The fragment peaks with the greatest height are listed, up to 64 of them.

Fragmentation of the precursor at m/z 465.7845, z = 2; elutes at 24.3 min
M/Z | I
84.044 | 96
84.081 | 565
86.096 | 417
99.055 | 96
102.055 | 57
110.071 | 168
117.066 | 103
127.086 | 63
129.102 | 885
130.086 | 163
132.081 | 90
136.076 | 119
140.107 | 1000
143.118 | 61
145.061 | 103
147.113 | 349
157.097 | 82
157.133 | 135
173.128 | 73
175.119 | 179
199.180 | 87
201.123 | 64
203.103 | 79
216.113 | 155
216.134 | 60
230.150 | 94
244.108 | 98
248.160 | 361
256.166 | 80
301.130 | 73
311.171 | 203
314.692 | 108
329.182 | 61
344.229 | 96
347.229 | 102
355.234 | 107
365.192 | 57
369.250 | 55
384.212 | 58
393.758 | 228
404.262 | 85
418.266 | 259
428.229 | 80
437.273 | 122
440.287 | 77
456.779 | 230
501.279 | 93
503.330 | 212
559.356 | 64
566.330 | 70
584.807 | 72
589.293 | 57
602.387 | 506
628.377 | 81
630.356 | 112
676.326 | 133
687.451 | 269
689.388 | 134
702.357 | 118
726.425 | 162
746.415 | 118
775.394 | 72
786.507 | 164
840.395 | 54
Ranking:
#1 GSK[Propionyl]K[Propionyl]AVTK (0.90)
Mass error: -0.1 ppm
Share of listed intensity explained: 46%
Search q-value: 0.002
Observed mass: 929.554 Da
Residues the ladder does not order: none
Identified fragments: {"147.113": "y1", "248.160": "y2", "347.229": "y3", "418.266": "y4", "602.387": "y5", "786.507": "y6", "393.758": "y6^2", "437.273": "y7^2", "145.061": "b2", "329.182": "b3", "129.102": "y1-H2O", "130.086": "y1-NH3", "230.150": "y2-H2O", "201.123": "y4-NH3^2", "311.171": "b3-H2O", "566.330": "b5-H2O", "117.066": "a2", "456.779": "parent-H2O^2", "355.234": "internal K[Propionyl]AV", "440.287": "internal K[Propionyl]K[Propionyl]A", "84.081": "imm(K-NH3)"}

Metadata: Organisms in this study: Escherichia coli and Homo sapiens. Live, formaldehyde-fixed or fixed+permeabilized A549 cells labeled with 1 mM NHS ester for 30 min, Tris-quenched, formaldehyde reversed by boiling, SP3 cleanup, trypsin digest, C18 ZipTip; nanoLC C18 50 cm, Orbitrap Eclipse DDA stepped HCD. Sample conditions: strain: A549; material: cells; treatment: 4% formaldehyde fixation; dose: 1 mM labeling reagent; time: 30 min labeling; medium: Ham's F-12K with 10% FBS. Peptides were produced with trypsin as the protease. Instrument: Orbitrap Eclipse, HCD.